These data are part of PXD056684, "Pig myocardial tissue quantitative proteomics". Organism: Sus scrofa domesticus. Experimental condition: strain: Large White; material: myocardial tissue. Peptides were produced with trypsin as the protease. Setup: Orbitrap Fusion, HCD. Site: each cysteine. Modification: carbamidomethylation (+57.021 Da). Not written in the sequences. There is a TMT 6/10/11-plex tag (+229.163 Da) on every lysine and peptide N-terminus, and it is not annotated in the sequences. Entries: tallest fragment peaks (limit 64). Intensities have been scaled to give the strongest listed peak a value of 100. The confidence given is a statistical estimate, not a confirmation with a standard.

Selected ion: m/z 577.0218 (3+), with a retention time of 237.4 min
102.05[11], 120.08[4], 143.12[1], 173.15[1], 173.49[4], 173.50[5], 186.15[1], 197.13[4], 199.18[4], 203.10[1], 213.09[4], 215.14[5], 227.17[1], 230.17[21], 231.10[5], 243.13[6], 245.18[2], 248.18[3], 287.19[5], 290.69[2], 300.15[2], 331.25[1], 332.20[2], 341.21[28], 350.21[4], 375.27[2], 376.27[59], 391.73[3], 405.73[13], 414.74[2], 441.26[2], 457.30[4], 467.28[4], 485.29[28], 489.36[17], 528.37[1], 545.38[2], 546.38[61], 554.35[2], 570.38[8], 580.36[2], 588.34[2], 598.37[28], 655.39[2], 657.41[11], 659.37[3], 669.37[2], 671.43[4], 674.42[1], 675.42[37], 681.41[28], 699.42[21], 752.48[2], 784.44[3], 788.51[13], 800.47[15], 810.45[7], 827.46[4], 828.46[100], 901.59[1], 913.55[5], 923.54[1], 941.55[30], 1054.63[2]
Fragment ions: {"y1": 376.27, "y2": 489.36, "y2²⁺": 245.18, "y3": 546.38, "y4": 675.42, "y5": 788.51, "y6": 901.59, "b1": 287.19, "b3": 485.29, "b4": 598.37, "b5": 699.42, "b6": 828.46, "b7": 941.55, "b8": 1054.63, "y3-H2O": 528.37, "y4-H2O": 657.41, "b3-H2O": 467.28, "b4-H2O": 580.36, "b5-H2O": 681.41, "b6-H2O": 810.45, "b7-H2O": 923.54, "a3": 457.30, "a4": 570.38, "a5": 671.43, "a6": 800.47, "a7": 913.55, "internal TL-H2O": 197.13, "internal LL-CO": 199.18, "internal TE-CO": 203.10, "internal TE-H2O": 213.09, "internal TL": 215.14, "internal LL": 227.17, "internal TE": 231.10, "internal EL": 243.13, "internal LEG": 300.15, "immonium E": 102.05, "cleaved tag": 230.17}
ID: GPTLTELLEGLK
How sure: secure
Modifications: only the fixed ones
Precursor mass error: -0.2 ppm
Explained intensity: 85%
Neutral mass: 1728.044 Da